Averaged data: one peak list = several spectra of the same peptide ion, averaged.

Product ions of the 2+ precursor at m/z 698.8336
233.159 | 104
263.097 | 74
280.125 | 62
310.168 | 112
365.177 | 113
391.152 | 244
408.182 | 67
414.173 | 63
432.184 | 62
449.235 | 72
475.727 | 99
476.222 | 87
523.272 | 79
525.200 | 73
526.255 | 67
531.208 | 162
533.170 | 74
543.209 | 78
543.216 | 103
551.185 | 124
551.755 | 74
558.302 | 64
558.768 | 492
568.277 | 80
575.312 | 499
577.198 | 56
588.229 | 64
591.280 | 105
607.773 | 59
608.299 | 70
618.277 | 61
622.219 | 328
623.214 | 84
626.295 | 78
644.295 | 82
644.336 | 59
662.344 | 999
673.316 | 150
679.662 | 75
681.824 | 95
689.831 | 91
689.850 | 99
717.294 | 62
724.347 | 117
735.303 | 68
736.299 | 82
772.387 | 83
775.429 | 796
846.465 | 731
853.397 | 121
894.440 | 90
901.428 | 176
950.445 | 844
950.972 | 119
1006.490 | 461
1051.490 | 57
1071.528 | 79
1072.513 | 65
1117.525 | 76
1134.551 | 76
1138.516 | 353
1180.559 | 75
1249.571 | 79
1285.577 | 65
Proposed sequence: FDQC[Carbamidomethyl]AISPLSMK
Assignment confidence: 99%
Other candidates: none
Molecular formula: C60H97N15O19S2
Explained intensity: 54%
Peak identities: 365.177: y3; 575.312: y5; 662.344: y6; 775.429: y7; 846.465: y8; 1006.490: y9; 1134.551: y10; 1249.571: y11; 263.097: b2; 391.152: b3; 551.185: b4; 622.219: b5; 735.303: b6; 644.336: y6-H2O; 1117.525: y10-NH3; 558.768: y10-H2O^2; 533.170: b4-H2O; 717.294: b6-H2O; 689.831: prec-H2O^2; 432.184: int C[Carbamidomethyl]AIS; 623.214: b5+i

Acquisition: Organism: Zea mays. How were the ions fragmented? By CID.